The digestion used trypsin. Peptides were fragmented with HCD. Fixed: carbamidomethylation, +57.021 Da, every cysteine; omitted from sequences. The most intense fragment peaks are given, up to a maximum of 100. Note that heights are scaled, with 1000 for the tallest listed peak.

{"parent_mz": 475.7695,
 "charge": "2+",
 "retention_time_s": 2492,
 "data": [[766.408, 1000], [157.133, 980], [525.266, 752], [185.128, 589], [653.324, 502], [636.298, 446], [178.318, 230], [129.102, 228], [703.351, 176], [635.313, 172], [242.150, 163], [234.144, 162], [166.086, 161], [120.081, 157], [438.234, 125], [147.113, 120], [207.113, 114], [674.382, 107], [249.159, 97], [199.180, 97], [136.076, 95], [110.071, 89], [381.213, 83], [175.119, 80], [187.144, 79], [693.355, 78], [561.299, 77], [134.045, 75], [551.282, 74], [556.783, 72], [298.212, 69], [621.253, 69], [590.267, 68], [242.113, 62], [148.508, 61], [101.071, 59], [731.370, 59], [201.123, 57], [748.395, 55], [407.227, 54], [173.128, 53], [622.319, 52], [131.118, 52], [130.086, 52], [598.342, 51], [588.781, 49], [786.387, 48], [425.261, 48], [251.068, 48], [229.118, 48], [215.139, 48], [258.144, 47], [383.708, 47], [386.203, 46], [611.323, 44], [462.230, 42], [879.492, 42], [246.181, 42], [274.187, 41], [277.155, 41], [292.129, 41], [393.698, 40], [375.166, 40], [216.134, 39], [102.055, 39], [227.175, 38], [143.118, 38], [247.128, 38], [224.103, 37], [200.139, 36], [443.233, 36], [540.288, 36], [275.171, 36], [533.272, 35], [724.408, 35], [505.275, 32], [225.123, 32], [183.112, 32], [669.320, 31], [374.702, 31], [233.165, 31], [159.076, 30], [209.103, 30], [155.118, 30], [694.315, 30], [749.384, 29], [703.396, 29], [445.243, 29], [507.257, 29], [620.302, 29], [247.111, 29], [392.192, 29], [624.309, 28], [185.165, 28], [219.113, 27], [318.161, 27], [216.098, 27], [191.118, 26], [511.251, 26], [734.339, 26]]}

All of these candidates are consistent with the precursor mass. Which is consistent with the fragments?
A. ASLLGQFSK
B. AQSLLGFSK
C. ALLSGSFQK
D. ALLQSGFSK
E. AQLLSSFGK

D = ALLQSGFSK. Matched b and y ions by option: 5 for A, 5 for B, 8 for C, 11 for D and 4 for E.

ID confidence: 99%
Labelled peaks: 147.11 y(1); 234.14 y(2); 381.21 y(3); 438.23 y(4); 525.27 y(5); 653.32 y(6); 766.41 y(7); 383.71 y(7)^2+; 879.49 y(8); 185.13 b(2); 298.21 b(3); 129.10 y(1)-18; 130.09 y(1)-17; 216.13 y(2)-18; 507.26 y(5)-18; 635.31 y(6)-18; 636.30 y(6)-17; 318.16 y(6)-18^2+; 748.40 y(7)-18; 749.38 y(7)-17; 374.70 y(7)-18^2+; 157.13 a(2); 199.18 int LL-28; 216.10 int QS; 227.18 int LL; 242.15 int LQ; 292.13 int SGF; 386.20 int LQSG; 101.07 Q immonium; 120.08 F immonium
Looks chimeric with: M(ox)KDTELAAFEQK, charge 3, m/z 476.23; its peaks: 275.17 y(2); 551.28 y(4); 621.25 b(5); 622.32 y(5); 693.36 y(6); 734.34 b(6)